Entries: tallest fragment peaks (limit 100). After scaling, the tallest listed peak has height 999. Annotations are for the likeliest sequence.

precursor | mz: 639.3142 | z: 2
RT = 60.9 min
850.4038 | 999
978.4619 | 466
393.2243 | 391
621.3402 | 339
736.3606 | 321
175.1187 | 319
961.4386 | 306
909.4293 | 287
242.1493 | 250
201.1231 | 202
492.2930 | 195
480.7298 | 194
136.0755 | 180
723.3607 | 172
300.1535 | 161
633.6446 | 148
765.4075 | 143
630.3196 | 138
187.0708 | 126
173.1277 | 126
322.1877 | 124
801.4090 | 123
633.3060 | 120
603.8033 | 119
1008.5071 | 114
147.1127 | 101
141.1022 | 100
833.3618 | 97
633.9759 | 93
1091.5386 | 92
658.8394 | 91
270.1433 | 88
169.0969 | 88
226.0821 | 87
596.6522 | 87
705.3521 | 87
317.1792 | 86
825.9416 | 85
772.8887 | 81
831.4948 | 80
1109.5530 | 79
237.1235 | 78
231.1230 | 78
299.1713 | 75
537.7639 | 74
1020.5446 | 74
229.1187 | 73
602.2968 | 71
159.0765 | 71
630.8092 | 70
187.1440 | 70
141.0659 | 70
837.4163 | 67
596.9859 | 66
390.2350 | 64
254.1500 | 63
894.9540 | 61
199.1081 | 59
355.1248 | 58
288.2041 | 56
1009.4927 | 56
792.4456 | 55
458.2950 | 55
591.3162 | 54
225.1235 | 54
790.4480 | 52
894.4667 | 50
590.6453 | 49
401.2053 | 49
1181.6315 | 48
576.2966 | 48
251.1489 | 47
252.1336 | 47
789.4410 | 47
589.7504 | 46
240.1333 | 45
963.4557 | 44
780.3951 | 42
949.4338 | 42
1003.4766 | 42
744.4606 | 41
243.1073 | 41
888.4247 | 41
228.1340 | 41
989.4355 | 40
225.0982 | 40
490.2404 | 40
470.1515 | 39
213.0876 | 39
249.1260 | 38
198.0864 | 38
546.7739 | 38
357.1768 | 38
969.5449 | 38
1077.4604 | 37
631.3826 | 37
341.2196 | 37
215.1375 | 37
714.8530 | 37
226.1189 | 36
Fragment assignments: 147.1127 = y1 +K, 390.2350 = y4 +VGS, 576.2966 = y6 +AD, 705.3521 = y7 +E, 909.4293 = y9 +GF, 1008.5071 = y10 +V, 1109.5530 = y11 +T, 603.8033 = y12 2+ +P, 169.0969 = b2 +AP, 270.1433 = b3 +T, 888.4247 = b9, 1091.5386 = y11-H2O, 546.7739 = y11-NH3 2+, 252.1336 = b3-H2O, 141.1022 = a2, 242.1493 = a3, 630.3196 = prec-H2O 2+, 630.8092 = prec-NH3 2+
Interpretation: APTVGFEADVGSK
Match probability: 0.90
Calculated monoisotopic mass: 1276.6299 Da | Matched intensity: 18%

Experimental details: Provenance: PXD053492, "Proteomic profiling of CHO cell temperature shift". Sample species: Cricetulus griseus. Sample details: strain: CHO-K1 (monoclonal antibody producing); material: cells; medium: SFM-II; treatment: 37 °C (no shift). Proteolysis was carried out with trypsin. These are HCD spectra acquired on Orbitrap Eclipse.